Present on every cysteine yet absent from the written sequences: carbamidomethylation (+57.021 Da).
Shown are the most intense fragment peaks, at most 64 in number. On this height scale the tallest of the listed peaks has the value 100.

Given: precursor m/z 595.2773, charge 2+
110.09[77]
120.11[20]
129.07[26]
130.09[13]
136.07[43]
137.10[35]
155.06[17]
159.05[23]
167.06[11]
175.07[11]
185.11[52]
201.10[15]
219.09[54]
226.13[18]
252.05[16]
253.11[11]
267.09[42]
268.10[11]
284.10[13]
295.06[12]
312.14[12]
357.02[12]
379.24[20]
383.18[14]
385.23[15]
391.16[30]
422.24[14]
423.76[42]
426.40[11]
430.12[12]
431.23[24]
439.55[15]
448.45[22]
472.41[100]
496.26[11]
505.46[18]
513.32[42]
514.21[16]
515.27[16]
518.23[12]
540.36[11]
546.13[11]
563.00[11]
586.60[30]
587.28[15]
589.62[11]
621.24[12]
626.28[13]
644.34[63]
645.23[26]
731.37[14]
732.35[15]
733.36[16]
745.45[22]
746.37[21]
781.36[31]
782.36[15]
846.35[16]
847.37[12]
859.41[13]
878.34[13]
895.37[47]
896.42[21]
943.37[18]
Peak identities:
185.11  y1 +R[+10.0083]
385.23  y3 +SL
513.32  y4 +Q
644.34  y5 +M
781.36  y6 +H
895.37  y7 +N
448.45  y7^2
295.06  b2 +YM
546.13  b4 +NH
167.06  y1-H2O
496.26  y4-NH3
626.28  y5-H2O
267.09  a2
518.23  a4
391.16  b3-H2O or y6^2
586.60  parent-H2O^2
110.09  H immonium
514.21  y4 M+1
645.23  y5 M+1
782.36  y6 M+1
896.42  y7 M+1
Proposed peptides:
1) YMNHMQSLR[+10.0083] (prob. 99%)
Mods: a heavy SILAC label on R9
Chemical formula: C43[13C]6H78N12[15N]4O14S2
Precursor error: -0.6 ppm
Explained intensity: 41%
Source protein: E3 ubiquitin-protein ligase ARIH1 (ARIH1, Q9Y4X5)
Location: 421-429
Neutral mass: 1188.540 Da
Stretches of unproven order: Y1-M2, S7-L8

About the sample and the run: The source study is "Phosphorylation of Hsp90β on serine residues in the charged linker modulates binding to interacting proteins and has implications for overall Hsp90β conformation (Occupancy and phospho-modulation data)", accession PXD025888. The specimen is from Homo sapiens. Instrument: Orbitrap Fusion. MS2 resolution: low (0.5 m/z tolerance).